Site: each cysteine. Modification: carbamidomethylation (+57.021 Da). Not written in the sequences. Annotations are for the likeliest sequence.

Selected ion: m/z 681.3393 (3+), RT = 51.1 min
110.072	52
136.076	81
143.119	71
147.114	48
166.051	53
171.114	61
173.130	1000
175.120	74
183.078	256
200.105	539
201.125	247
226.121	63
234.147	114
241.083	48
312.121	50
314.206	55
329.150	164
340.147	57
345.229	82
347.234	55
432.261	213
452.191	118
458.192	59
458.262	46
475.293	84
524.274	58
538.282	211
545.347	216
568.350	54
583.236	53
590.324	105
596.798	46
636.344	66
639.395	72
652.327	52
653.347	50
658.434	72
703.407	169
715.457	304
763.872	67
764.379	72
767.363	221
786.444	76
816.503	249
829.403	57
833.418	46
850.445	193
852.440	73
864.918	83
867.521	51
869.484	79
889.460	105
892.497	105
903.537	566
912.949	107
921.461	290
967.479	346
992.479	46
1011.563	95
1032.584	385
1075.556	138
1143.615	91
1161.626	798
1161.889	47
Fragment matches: immonium H (110.07), y1 (147.11), a2 (173.13), b2 (201.13), y2 (234.15), b3 (314.21), int(AMH) (340.15), y3 (347.23), int(HAQD) (452.19), y4-17 (458.26), y4 (475.29), y9^2+ (538.28), y5 (590.32), b11^2+ (596.80), b6 (653.35), y6 (703.41), y13^2+ (763.87), y13^2+ M+1 (764.38), y7-64 (786.44), y14^2+ (829.40), y7-17 (833.42), y7 (850.45), b8 (852.44), y15^2+ (864.92), y16-64^2+ (889.46), y16-17^2+ (912.95), y16^2+ (921.46), b9 (967.48), y9-64 (1011.56), y9 (1075.56)
Interpretation: SILAMHAQDPQM[Oxidation]LDQLSK
ID confidence: very strong, 99%
Precursor mass error: -0.6 ppm; Intensity explained: 44%; Cleavages seen: 14 of 17; Protein match: LIM domain-binding protein 1 (LDB1, Q86U70); Location: 211-228; Protein's organism: Homo sapiens; Observed mass: 2040.996 Da; Stretches of unproven order: S1-I2, A7-Q8, P10-Q11
Probably mixed in: AQEESTGLLSGLR (2+), giving y1 (175.12), b2 (200.11), b3 (329.15), y3 (345.23), y4 (432.26), b4 (458.19), y5 (545.35), y6 (658.43), y7 (715.46), y8 (816.50), y9 (903.54), y10 (1032.58), y11 (1161.63)

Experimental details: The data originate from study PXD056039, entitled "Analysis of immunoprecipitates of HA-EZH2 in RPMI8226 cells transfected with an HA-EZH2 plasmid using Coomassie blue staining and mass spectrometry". Organism of origin: Homo sapiens. The sample: strain: RPMI8226; material: myeloma cell line immunoprecipitate; genotype: transfected with HA-EZH2 plasmid; treatment: anti-HA immunoprecipitation (bait HA-EZH2); extract: anti-HA immunoprecipitate, SDS-PAGE gel band, trypsin digest. The digest was prepared with trypsin. Acquired on LTQ Orbitrap with HCD.